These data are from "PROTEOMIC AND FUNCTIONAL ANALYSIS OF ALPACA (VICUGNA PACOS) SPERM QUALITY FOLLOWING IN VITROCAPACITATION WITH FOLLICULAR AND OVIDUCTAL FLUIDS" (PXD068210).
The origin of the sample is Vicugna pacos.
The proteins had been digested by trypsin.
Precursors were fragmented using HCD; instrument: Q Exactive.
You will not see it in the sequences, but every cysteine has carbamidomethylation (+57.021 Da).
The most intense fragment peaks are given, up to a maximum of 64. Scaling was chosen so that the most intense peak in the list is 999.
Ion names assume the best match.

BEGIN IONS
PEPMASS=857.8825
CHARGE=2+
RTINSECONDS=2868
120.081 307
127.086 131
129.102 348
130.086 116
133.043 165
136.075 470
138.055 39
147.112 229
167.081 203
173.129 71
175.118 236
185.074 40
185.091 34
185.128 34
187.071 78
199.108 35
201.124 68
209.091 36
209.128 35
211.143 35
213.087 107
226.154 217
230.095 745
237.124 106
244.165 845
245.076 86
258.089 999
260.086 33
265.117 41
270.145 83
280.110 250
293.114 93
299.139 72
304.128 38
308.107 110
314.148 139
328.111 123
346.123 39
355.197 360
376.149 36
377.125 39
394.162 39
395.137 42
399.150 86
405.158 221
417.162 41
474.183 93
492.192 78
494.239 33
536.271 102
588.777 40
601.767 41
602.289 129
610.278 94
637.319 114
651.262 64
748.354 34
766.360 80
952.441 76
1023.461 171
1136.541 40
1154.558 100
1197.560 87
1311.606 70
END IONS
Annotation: 147.11 -> y1 +K | 244.17 -> y2 +P | 536.27 -> y4 +YE | 637.32 -> y5 +T | 766.36 -> y6 +E | 1023.46 -> y9 +AAD | 1136.54 -> y10 +L | 258.09 -> b2 +PC | 405.16 -> b3 +F | 492.19 -> b4 +S | 129.10 -> y1-H2O | 130.09 -> y1-NH3 | 226.15 -> y2-H2O | 355.20 -> y3-H2O | 748.35 -> y6-H2O | 474.18 -> b4-H2O | 230.10 -> a2 | 173.13 -> internal SL-CO | 185.13 -> internal LA | 187.07 -> internal AD | 201.12 -> internal SL | 237.12 -> internal TY-CO | 245.08 -> internal DE | 265.12 -> internal TY | 280.11 -> internal CF-CO | 293.11 -> internal YE | 308.11 -> internal CF | 328.11 -> internal DET-H2O | 346.12 -> internal DET | 376.15 -> internal ETY-H2O | 377.13 -> internal CFS-H2O | 394.16 -> internal ETY | 395.14 -> internal CFS | 417.16 -> internal ADET | 120.08 -> F immonium | 133.04 -> C(cam) immonium | 136.08 -> Y immonium
Likeliest peptide: PCFSSLAADETYEPK (almost certain)
Modifications: only the fixed ones
Chemical formula: C75H111N17O27S
Calculated monoisotopic mass: 1713.7556 Da
Matched intensity: 77%
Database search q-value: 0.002
Measured neutral mass: 1713.750 Da